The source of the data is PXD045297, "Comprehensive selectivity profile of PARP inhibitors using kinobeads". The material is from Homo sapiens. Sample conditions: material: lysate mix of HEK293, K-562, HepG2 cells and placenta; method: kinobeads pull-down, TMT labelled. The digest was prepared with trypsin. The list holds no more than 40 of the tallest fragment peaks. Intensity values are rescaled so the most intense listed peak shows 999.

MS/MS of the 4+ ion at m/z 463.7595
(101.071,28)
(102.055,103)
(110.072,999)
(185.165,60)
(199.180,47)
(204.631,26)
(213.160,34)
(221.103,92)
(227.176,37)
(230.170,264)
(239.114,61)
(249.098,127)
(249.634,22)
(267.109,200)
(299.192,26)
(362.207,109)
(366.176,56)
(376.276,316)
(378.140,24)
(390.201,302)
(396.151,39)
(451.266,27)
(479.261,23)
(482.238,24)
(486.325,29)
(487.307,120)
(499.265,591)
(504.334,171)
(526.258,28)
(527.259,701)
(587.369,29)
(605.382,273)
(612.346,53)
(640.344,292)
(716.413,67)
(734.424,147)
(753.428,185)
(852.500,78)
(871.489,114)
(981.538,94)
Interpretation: (+229.16)-C(+57.02)HLLVEHETQK(+229.16) - very strong, 99%
Chemical formula: C75[13C]8H136N20[15N]2O23S; Monoisotopic mass: 1851.0078 Da; Mass error: +0.6 ppm; Share of listed intensity explained: 96%; Measured neutral mass: 1851.009 Da
Labelled peaks:
(101.071,28) <Imm-Q>
(102.055,103) <Imm-E>
(110.072,999) <Imm-H>
(185.165,60) <internal LV-CO>
(199.180,47) <internal LL-CO>
(204.631,26) <unknown>
(213.160,34) <internal LV>
(221.103,92) <unknown>
(227.176,37) <internal LL>
(230.170,264) <cleaved tag>
(239.114,61) <internal EH-CO>
(249.098,127) <internal EH-H2O>
(249.634,22) <unknown>
(267.109,200) <internal EH>
(299.192,26) <unknown>
(362.207,109) <a1>
(366.176,56) <internal VEH>
(376.276,316) <y1>
(378.140,24) <internal EHE-H2O>
(390.201,302) <b1>
(396.151,39) <internal EHE>
(451.266,27) <unknown>
(479.261,23) <internal LVEH>
(482.238,24) <unknown>
(486.325,29) <y2-H2O>
(487.307,120) <y2-NH3>
(499.265,591) <a2>
(504.334,171) <y2>
(526.258,28) <unknown>
(527.259,701) <b2>
(587.369,29) <y3-H2O>
(605.382,273) <y3>
(612.346,53) <a3>
(640.344,292) <b3>
(716.413,67) <y4-H2O>
(734.424,147) <y4>
(753.428,185) <b4>
(852.500,78) <b5>
(871.489,114) <y5>
(981.538,94) <b6>